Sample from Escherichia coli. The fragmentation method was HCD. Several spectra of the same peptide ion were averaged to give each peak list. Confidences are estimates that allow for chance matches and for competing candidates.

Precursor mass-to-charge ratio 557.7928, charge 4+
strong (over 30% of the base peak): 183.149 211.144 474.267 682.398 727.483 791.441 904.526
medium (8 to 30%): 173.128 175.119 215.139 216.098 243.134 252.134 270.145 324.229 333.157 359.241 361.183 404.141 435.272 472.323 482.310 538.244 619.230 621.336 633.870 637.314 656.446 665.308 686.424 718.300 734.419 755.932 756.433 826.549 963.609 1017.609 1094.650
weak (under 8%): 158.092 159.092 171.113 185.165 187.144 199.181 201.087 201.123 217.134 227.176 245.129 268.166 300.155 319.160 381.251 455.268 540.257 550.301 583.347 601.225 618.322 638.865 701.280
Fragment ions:
- y1-NH3, 158.092
- y1, 175.119
- b2, 216.098
- int. PTA-H2O, 252.134
- int. PTA, 270.145
- y3, 359.241
- int. SSND, 404.141
- y13+++, 455.268
- y4, 472.323
- y9++, 482.310
- int. PTAMH, 538.244
- y11++, 583.347
- b6-H2O, 601.225
- b6, 619.230
- y12++, 633.870
- int. PTAMHV, 637.314
- y6, 656.446
- y13++, 682.398
- b7-NH3, 701.280
- b7, 718.300
- y7, 727.483
- y14++, 755.932
- y14++ 13C, 756.433
- y8, 826.549
- y9, 963.609
- y10, 1094.650
What it could be: {"SQSSNDVFPTAMHVAALLALR": "secure"}
PTMs: none
Formula: C97H158N28O30S
Share of listed intensity explained: 40%
Cleavages seen: 14 of 20
From protein: Fumarate hydratase class II (fumC, P05042)
Residues: 137-157
Species: Escherichia coli
Order taken from the database: S1-Q2, S3-D6, A16-L17, A19-L20